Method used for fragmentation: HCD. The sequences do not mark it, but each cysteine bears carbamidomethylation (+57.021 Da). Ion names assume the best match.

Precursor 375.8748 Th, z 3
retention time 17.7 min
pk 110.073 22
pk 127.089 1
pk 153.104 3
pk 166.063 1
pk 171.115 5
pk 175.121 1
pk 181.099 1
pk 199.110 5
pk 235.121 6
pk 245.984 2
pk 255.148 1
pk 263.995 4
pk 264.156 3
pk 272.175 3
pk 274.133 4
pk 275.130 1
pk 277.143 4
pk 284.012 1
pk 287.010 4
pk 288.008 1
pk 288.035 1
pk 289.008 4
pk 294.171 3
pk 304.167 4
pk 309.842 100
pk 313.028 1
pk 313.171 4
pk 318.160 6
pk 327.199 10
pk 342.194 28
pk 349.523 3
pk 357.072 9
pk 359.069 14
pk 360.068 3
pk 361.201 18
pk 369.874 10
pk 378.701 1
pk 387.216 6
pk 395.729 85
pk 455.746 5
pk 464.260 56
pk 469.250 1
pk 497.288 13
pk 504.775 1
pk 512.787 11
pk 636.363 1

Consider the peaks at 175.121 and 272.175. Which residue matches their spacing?
They sit 97.054 apart, and that matches proline (P) (residue mass 97.053).

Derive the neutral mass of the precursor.
By the relation M = (m/z − 1.00728) × 3, M is 1124.603 Da.

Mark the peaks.
175.121 (y1), 272.175 (y2), 497.288 (y4), 327.199 (y5++), 395.729 (y6++), 264.156 (y6+++), 464.260 (y7++), 309.842 (y7+++), 512.787 (y8++), 342.194 (y8+++), 199.110 (b2), 255.148 (y2-NH3), 636.363 (y5-NH3), 387.216 (y6-NH3++), 455.746 (y7-NH3++), 181.099 (b2-H2O), 318.160 (b3-H2O), 171.115 (a2), 369.874 (precursor-H2O+++), 235.121 (int. PH), 275.130 (int. HH), 294.171 (int. HR), 110.073 (imm. H)

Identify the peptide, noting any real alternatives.
TPHHRPQPR (very strong, 99%)